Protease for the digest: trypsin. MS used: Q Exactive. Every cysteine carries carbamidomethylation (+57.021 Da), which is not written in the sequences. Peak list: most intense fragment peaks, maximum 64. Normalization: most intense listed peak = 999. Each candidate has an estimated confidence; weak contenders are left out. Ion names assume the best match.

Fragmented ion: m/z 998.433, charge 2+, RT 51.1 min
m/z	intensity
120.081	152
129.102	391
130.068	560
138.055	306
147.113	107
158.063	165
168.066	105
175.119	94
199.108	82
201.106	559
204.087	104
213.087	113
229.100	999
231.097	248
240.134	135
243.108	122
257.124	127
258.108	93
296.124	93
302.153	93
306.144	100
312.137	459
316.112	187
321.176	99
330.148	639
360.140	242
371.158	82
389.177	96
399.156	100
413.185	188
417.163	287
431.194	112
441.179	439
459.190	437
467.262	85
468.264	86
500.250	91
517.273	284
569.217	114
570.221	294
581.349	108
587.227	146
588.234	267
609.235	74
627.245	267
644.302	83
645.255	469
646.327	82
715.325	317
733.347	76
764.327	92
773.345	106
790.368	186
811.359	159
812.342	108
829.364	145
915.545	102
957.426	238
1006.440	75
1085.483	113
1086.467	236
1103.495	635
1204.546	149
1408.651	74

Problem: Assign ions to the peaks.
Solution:
m/z 389.177: y3 +NQQ
m/z 517.273: y4 +K
m/z 733.347: y6 +SE
m/z 790.368: y7 +G
m/z 1006.440: y9 +SE
m/z 1103.495: y10 +P
m/z 1204.546: y11 +T
m/z 158.063: b1 +(+26.02)-M
m/z 229.100: b2 +A
m/z 330.148: b3 +T
m/z 459.190: b4 +E
m/z 588.234: b5 +E
m/z 645.255: b6 +G
m/z 257.124: y2-18
m/z 258.108: y2-17
m/z 500.250: y4-17
m/z 773.345: y7-17
m/z 1085.483: y10-18
m/z 1086.467: y10-17
m/z 312.137: b3-18
m/z 441.179: b4-18
m/z 570.221: b5-18
m/z 627.245: b6-18
m/z 130.068: a1
m/z 201.106: a2
m/z 302.153: a3
m/z 431.194: a4
m/z 199.108: internal TP
m/z 213.087: internal TE-18
m/z 231.097: internal TE
m/z 243.108: internal NQ
m/z 306.144: internal GFT
m/z 316.112: internal EEG
m/z 360.140: internal TEE
m/z 371.158: internal PSEG
m/z 417.163: internal TEEG
m/z 587.227: internal PSEGSE
m/z 120.081: Imm-F

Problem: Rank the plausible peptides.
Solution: (+26.02)-MATEEGFTPSEGSEKNQQ - 90%

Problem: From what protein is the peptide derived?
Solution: Flagellar filament outer layer protein (flaA, Q73M00), residues 332 to 349.

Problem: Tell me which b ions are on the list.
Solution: b1, b2, b3, b4, b5 and b6.

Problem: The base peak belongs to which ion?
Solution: Ion: b2. m/z: 229.100. Corresponds to the first 2 residues (MA), charge 1+.